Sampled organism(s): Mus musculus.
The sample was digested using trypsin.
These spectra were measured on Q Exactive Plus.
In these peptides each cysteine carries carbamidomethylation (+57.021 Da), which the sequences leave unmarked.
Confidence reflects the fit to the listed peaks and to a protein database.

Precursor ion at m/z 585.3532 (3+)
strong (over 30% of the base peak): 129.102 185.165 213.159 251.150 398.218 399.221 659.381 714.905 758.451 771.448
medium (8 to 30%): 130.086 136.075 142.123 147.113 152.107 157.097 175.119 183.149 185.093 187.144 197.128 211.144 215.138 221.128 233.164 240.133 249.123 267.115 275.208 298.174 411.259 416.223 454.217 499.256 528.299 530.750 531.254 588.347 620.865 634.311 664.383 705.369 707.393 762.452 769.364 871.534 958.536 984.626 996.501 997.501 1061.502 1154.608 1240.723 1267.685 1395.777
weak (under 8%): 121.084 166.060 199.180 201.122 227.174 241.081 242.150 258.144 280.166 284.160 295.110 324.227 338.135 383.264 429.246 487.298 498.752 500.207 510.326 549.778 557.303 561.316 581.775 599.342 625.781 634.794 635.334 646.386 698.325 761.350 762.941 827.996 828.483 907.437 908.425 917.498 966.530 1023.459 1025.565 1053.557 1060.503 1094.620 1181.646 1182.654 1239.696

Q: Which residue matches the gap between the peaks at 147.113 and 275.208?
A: The step is 128.095; lysine (K) has residue mass 128.095 and matches it.

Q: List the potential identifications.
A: VILTSPLIRDELEKK
Est. probability: 99%

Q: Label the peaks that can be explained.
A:
ion	m/z
y13++	771.45
a2	185.17
int. LTSP	399.22
y1-H2O	129.10
y12++	714.91
b2	213.16
y1	147.11
y11++	664.38
int. SPL	298.17
y2	275.21
y10++	620.87
y1-NH3	130.09
y10	1240.72
int. SPLI	411.26
y13-NH3++	762.94
int. PLI	324.23
y14++	828.00
int. SPL-H2O	280.17
y7	917.50

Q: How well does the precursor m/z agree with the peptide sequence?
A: Compared with the calculated m/z (585.3523), the error amounts to +1.6 ppm.

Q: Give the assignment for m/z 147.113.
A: m/z 147.113 = y1; the last residue (K), charge 1+.

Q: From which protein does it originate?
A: Spermatid perinuclear RNA-binding protein (Strbp, Q91WM1), residues 162 to 176.

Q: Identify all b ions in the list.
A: b2.